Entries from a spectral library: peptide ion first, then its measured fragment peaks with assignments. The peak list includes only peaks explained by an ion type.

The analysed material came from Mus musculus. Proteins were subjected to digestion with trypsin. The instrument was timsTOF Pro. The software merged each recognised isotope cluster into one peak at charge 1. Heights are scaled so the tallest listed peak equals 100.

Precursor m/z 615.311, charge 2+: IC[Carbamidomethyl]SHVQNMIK
374.148 / 1 = internal QNM
435.231 / 1 = y7(2+)
435.735 / 1 = y7(2+) isotope
470.219 / 4 = a4
484.198 / 1 = internal C[Carbamidomethyl]SHV
498.211 / 5 = b4
505.277 / 2 = y4
550.249 / 2 = y9-NH3(2+)
569.285 / 4 = a5
597.283 / 4 = b5
633.340 / 7 = y5
725.340 / 2 = b6
732.406 / 11 = y6
811.385 / 3 = a7
839.380 / 14 = b7
869.467 / 6 = y7
939.471 / 2 = y8-NH3
942.422 / 2 = a8
956.499 / 20 = y8
970.422 / 8 = b8
1083.507 / 2 = b9
1116.526 / 24 = y9
1229.616 / 100 = precursor
Estimated probability: 99%

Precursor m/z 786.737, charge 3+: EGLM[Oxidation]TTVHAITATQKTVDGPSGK
409.221 / 2 = internal TVHA
429.177 / 2 = b4-H2O
445.238 / 6 = y5
560.266 / 3 = y6
645.338 / 3 = y13(2+)
743.355 / 3 = y8-NH3
888.474 / 5 = y9
1117.577 / 3 = y11
1289.667 / 2 = y13
1473.786 / 5 = y15
1610.843 / 10 = y16
1709.917 / 3 = y17
1810.953 / 5 = y18
1893.992 / 3 = y19-H2O
1912.007 / 12 = y19
2059.046 / 8 = y20
2172.136 / 4 = y21
2229.149 / 8 = y22
2358.198 / 100 = precursor
Estimated probability: 99%